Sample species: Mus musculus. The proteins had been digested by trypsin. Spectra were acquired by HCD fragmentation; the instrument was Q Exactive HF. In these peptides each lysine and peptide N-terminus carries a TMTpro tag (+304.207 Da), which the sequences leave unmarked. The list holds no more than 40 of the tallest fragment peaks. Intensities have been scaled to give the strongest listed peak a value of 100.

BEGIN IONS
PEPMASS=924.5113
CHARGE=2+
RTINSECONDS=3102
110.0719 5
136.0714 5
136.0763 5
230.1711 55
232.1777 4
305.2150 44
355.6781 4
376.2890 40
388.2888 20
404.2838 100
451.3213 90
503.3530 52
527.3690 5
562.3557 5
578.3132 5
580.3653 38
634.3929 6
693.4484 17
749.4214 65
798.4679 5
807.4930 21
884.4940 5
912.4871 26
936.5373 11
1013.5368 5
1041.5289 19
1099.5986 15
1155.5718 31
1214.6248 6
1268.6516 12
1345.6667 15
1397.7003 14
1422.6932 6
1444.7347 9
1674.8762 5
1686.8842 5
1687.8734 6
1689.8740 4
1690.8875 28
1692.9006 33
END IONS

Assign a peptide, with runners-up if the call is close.
VVMDYENLEK (0.99)

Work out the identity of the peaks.
- y_1 +K, 451.32
- y_2 +E, 580.37
- y_3 +L, 693.45
- y_4 +N, 807.49
- y_5 +E, 936.54
- y_6 +Y, 1099.60
- y_7 +D, 1214.62
- y_8 +M, 1345.67
- y_9 +V, 1444.73
- b_1 +V, 404.28
- b_2 +V, 503.35
- b_3 +M, 634.39
- b_4 +D, 749.42
- b_5 +Y, 912.49
- b_6 +E, 1041.53
- b_7 +N, 1155.57
- b_8 +L, 1268.65
- b_9 +E, 1397.70
- y_2-H2O, 562.36
- a_1, 376.29
- a_5, 884.49
- a_6, 1013.54
- imm Y, 136.08
- tag ion, 305.22

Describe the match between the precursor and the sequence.
The calculated m/z is 924.5071, so the error is +4.6 ppm.

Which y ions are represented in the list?
y1, y2, y3, y4, y5, y6, y7, y8 and y9.